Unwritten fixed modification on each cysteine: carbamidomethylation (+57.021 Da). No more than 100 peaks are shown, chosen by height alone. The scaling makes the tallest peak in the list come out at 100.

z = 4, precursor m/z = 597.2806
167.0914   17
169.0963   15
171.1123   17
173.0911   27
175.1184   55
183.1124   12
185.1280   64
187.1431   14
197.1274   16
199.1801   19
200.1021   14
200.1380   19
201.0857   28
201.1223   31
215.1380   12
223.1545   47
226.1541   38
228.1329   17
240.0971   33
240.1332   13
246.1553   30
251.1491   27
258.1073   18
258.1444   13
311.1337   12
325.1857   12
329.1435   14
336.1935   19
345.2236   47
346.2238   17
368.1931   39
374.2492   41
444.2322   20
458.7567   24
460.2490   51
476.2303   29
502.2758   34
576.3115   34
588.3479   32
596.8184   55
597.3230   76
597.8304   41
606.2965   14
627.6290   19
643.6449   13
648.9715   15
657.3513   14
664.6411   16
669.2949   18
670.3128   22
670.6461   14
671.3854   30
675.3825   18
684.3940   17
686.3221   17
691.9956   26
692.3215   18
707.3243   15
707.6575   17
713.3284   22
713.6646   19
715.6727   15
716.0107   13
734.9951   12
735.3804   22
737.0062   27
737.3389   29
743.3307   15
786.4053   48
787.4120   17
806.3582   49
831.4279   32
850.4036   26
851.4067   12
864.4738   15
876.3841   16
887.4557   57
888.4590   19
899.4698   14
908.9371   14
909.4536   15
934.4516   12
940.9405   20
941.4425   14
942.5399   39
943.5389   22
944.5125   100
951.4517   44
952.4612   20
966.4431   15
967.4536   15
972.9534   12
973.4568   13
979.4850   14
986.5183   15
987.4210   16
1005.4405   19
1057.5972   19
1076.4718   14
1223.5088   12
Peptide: LAEQAERFDEM[+15.9949]VTDM[+15.9949]KDVAR [confident, 99%]
PTMs: oxidation on M11 and oxidation on M15
Formula: C98H160N28O37S2
Precursor mass error: -0.3 ppm
Matched intensity: 30%
Source protein: 14-3-3 domain-containing protein (PTTT1_LOCUS22223, A0A8J9X2B9)
Residues: 12-31
Protein's organism: Phaeodactylum tricornutum
Observed mass: 2385.093 Da
Annotation:
y1	175.1184
b2	185.1280
y2	246.1553
int. AEQ-H2O	311.1337
int. AEQ	329.1435
y6-CH4SO(2+)	336.1935
y3	345.2236
y3 isotope	346.2238
y6(2+)	368.1931
y8-CH4SO(2+)	444.2322
y4	460.2490
y8(2+)	476.2303
y5	588.3479
y6-CH4SO	671.3854
y6	735.3804
y7-CH4SO	786.4053
y7-CH4SO isotope	787.4120
y7	850.4036
y7 isotope	851.4067
y8-CH4SO	887.4557
y8-CH4SO isotope	888.4590
y8	951.4517
y8 isotope	952.4612
y9-CH4SO	986.5183

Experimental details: The sample originates from Phaeodactylum tricornutum. Experimental condition: material: cells. Protein digestion was performed with trypsin. The experiment used Q Exactive Plus as its mass spectrometer.